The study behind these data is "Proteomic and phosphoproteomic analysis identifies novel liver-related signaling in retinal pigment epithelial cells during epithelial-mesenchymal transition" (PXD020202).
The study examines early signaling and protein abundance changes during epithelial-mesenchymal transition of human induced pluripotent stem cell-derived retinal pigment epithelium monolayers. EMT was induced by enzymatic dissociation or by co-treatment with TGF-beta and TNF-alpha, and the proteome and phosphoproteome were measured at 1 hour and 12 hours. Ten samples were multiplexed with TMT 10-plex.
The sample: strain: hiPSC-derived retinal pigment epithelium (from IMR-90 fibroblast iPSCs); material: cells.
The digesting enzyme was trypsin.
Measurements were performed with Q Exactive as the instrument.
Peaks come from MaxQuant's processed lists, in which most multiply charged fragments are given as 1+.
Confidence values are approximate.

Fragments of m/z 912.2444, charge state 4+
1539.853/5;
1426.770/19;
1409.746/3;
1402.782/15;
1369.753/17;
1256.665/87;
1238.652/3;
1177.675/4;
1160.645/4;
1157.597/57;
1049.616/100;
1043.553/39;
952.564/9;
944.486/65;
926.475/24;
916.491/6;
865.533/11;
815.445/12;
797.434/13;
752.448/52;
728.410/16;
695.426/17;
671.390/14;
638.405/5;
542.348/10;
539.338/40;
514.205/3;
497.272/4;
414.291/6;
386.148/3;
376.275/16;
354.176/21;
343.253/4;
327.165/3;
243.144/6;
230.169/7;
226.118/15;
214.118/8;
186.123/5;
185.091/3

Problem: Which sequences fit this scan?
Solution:
1. [TMT6plex]-LAQEGSEVNVIGIGTSVVTC[Carbamidomethyl]PQQPSLGGVYK[TMT6plex] (0.99)

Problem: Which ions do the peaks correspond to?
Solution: {"376.275": "y1", "539.338": "y2", "638.405": "y3", "695.426": "y4", "752.448": "y5", "865.533": "y6", "952.564": "y7", "1049.616": "y8", "1177.675": "y9", "1402.782": "y11", "343.253": "b1", "414.291": "b2", "542.348": "b3", "671.390": "b4", "728.410": "b5", "815.445": "b6", "944.486": "b7", "1043.553": "b8", "1157.597": "b9", "1256.665": "b10", "1369.753": "b11", "1426.770": "b12", "1539.853": "b13", "1160.645": "y9-NH3", "797.434": "b6-H2O", "926.475": "b7-H2O", "1238.652": "b10-H2O", "1409.746": "b12-NH3", "916.491": "a7", "185.091": "int(PS)", "186.123": "int(VN-CO)", "214.118": "int(VN)", "226.118": "int(PQ)", "354.176": "int(PQQ)", "386.148": "int(C[Carbamidomethyl]PQ)", "514.205": "int(C[Carbamidomethyl]PQQ)", "230.169": "intact tag"}

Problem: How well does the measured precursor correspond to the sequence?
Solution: The calculated m/z comes out at 912.2445, for an error of -0.1 ppm.